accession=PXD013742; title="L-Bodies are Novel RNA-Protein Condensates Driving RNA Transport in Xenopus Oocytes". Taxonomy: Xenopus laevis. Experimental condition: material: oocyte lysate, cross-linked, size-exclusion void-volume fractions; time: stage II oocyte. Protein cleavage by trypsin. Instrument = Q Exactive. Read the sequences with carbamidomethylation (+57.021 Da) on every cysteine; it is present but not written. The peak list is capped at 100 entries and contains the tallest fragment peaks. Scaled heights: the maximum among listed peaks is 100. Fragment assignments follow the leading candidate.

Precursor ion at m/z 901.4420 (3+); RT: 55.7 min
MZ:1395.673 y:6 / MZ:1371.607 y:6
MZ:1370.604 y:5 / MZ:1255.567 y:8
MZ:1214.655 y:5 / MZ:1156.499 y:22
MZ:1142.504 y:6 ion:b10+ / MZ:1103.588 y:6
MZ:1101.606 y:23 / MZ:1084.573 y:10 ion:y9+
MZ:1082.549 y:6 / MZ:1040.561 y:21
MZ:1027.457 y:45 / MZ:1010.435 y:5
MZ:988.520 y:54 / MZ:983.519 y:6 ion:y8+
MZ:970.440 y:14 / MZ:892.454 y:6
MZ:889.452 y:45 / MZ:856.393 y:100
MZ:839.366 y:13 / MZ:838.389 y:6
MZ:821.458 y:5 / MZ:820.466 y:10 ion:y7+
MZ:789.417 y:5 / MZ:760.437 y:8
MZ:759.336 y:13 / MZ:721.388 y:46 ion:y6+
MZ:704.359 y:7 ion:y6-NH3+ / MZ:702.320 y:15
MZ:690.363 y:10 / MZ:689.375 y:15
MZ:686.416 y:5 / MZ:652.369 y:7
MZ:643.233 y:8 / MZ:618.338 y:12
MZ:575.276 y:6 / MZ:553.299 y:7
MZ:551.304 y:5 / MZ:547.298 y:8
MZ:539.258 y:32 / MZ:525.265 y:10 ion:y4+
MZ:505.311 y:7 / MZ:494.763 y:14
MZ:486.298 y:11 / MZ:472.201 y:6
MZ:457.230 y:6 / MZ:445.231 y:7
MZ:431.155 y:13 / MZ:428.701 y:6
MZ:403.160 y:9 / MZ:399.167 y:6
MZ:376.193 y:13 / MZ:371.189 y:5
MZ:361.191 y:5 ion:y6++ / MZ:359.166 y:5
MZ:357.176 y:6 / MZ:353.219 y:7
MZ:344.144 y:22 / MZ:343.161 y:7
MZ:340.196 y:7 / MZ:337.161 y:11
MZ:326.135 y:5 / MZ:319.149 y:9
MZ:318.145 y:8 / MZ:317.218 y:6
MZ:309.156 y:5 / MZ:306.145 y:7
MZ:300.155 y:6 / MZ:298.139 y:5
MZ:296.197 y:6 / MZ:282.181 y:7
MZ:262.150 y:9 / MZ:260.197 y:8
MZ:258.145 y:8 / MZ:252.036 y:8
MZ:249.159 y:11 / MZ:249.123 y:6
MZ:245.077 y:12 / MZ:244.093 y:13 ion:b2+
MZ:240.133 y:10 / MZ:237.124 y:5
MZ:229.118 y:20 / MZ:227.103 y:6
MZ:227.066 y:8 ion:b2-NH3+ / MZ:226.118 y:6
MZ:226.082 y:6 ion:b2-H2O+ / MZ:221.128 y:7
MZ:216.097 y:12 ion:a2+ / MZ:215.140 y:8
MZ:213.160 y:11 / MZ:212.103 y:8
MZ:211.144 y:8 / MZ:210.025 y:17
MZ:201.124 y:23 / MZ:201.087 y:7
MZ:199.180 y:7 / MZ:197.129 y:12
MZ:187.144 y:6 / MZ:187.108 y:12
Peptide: NEDEDSPNKLYTLVTYVPVTNYK (prob. 0.90)
Precursor error: -3.0 ppm | Backbone bonds with an ion: 7 of 22 | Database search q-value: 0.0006 | Neutral mass: 2701.304 Da | Order taken from the database: N1-E2, D3-L10, Y11-V14, P18-V19, T20-K23